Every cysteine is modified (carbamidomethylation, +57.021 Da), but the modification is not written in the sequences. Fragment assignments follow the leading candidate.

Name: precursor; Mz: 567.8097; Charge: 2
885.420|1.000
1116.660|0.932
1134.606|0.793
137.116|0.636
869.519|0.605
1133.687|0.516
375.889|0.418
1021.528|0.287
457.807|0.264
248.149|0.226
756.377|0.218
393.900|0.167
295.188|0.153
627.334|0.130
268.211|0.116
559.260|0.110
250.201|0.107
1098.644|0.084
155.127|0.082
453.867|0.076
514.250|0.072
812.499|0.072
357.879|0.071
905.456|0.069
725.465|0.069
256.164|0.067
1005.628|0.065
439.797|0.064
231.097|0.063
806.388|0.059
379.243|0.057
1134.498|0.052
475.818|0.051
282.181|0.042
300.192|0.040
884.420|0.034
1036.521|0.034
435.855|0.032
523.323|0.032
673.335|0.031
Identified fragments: 885.420 y7, 1134.606 parent, 1021.528 y8, 756.377 y6, 627.334 y5, 250.201 b2, 514.250 y4, 256.164 y2, 379.243 b3
Best match: LK[Label:13C(6)15N(2)]EELEEAR[Label:13C(6)15N(4)]
Estimated probability: 99%
Mods: a heavy SILAC label on K2 and a heavy SILAC label on R9; Chemical formula: C35[13C]12H81N7[15N]6O18; Calculated monoisotopic mass: 1133.6047 Da; Mass error: +0.1 ppm; Explained intensity: 34%; Backbone bonds with an ion: 6 of 8; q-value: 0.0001; Organism: Homo sapiens; Order not shown by the fragments: A8-R9

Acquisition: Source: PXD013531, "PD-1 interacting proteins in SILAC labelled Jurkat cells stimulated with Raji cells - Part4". Material from Homo sapiens was analysed. Sample conditions: strain: Jurkat T cells with heavy-labelled Raji B cells; material: PD-1-OST affinity-purified complexes from cell lysate; extract: Strep-Tactin affinity purification. Protein cleavage by trypsin. Mass spectrometer: Orbitrap Fusion Lumos. Multiply charged fragments may be listed at their singly charged m/z, since the data were charge-deconvoluted.